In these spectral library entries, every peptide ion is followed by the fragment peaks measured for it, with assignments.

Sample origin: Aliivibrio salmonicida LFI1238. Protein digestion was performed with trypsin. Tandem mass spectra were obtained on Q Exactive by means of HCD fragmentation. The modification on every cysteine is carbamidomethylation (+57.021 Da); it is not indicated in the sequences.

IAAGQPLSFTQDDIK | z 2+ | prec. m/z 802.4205
115.087 <72> <int AA-CO>
120.081 <45> <immonium F>
129.066 <212> <int AG>
129.102 <94> <y1-H2O>
130.086 <66> <y1-NH3>
143.081 <192> <int AA>
146.092 <186>
147.113 <131> <y1>
157.133 <300> <a2>
169.061 <38>
183.149 <195> <int PL-CO>
185.128 <724> <b2>
186.087 <280> <int GQ>
197.128 <51>
200.103 <63> <int AAG>
201.123 <38> <int LS>
211.144 <193> <int PL>
212.103 <50> <int TQ-H2O>
217.129 <163>
230.113 <46> <int TQ>
242.150 <63>
254.150 <54>
256.165 <245> <b3>
257.124 <385> <int AGQ>
260.197 <174> <y2>
268.165 <36>
283.140 <86> <int GQP>
285.192 <54> <a4>
298.176 <85> <int PLS>
299.170 <52>
300.166 <38>
308.172 <49>
313.187 <116> <b4>
325.187 <70>
328.161 <381> <int AAGQ>
330.213 <250>
342.214 <44>
351.202 <53>
370.208 <86>
375.223 <65> <y3>
379.197 <47>
396.224 <162> <int GQPL>
413.250 <94> <a5>
424.218 <79> <b5-NH3>
441.245 <139> <b5>
460.167 <75> <int TQDD>
490.251 <68> <y4>
528.281 <37>
582.301 <99> <y10(2+)>
601.281 <40> <y5-NH3>
618.309 <85> <y5>
637.324 <53> <y11-H2O(2+)>
694.266 <43>
719.356 <200> <y6>
789.384 <57>
866.425 <146> <y7>
904.404 <183>
953.457 <349> <y8>
1017.489 <52>
1066.542 <91> <y9>
1145.582 <74> <y10-H2O>
1163.594 <1000> <y10>
1274.629 <43> <y11-NH3>
1348.675 <52> <y12>
Match confidence: 0.99

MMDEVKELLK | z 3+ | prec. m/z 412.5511
86.097 <286> <immonium L/I>
88.040 <13> <immonium D>
92.176 <15>
101.108 <18> <immonium K>
102.055 <37> <immonium E>
104.053 <1000> <immonium M>
106.049 <30>
110.072 <23>
120.081 <110>
129.102 <439> <y1-H2O>
130.086 <269> <y1-NH3>
136.076 <57>
139.087 <16>
142.068 <81>
147.113 <298> <y1>
174.059 <25>
175.119 <23>
181.060 <18>
183.113 <18>
187.090 <169>
190.072 <29>
193.097 <13>
197.165 <20>
199.071 <15>
199.181 <17>
201.069 <47>
201.123 <18>
205.097 <14>
215.139 <22> <int EL-CO>
217.082 <65>
219.080 <53> <int MD-CO>
228.170 <22> <int VK>
235.093 <79> <a2>
240.134 <15> <int KE-H2O>
243.134 <23> <int EL>
245.077 <106> <b2-H2O>
247.075 <120> <int MD>
258.145 <16> <int KE>
260.196 <76> <y2>
263.088 <22> <b2>
288.203 <24>
344.145 <27> <int DEV>
365.247 <45> <y6(2+)>
371.228 <31> <int KEL>
373.280 <44> <y3>
376.117 <66> <int MDE>
378.114 <23> <b3>
396.549 <21>
420.763 <46> <y7-H2O(2+)>
429.769 <16> <y7(2+)>
459.154 <16>
475.186 <21> <int MDEV>
484.313 <59> <y4-H2O>
487.282 <68> <y8(2+)>
502.323 <82> <y4>
507.271 <13>
552.802 <103> <y9(2+)>
601.282 <16>
630.418 <84> <y5>
714.365 <24>
729.487 <52> <y6>
732.324 <14>
858.532 <33> <y7>
973.556 <38> <y8>
Match confidence: 0.99